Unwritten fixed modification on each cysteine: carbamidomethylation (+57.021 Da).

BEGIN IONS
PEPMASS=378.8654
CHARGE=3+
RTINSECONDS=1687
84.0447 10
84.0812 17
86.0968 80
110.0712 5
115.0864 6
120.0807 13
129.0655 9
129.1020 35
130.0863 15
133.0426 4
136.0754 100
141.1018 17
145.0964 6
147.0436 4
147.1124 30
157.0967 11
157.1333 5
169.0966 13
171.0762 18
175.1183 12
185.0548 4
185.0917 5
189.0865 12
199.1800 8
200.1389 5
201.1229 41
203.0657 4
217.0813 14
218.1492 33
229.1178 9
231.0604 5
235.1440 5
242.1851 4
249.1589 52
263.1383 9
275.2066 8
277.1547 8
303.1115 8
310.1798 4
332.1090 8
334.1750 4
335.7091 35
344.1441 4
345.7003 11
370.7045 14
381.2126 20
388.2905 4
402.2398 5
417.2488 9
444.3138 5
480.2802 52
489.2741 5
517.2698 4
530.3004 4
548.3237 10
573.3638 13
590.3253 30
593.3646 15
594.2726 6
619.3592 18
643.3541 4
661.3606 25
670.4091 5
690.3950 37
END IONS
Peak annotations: 147.1124: y1+ +K; 275.2066: y2+ +K; 388.2905: y3+ +L; 548.3237: y4+ +C; 619.3592: y5+ +A; 310.1798: y5++; 690.3950: y6+ +A; 345.7003: y6++; 402.2398: y7++ +I; 517.2698: y9++ +DD; 217.0813: b2+ +TD; 332.1090: b3+ +D; 129.1020: y1-H2O+; 130.0863: y1-NH3+; 189.0865: a2+; 303.1115: internal-AAC; 344.1441: internal-DDI; 84.0812: K-NH3 immonium; 86.0968: L/I immonium; 133.0426: C(cam) immonium
Potential peptides:
  TDDIAACLKK: 0.99
Formula: C47H83N13O17S; Monoisotopic mass: 1133.5751 Da; Explained intensity: 33%; Neutral mass: 1133.574 Da

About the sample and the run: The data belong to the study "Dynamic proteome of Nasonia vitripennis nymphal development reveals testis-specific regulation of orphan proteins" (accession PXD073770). Material from Nasonia vitripennis was analysed. The enzyme used for digestion was trypsin. Measured on Q Exactive HF.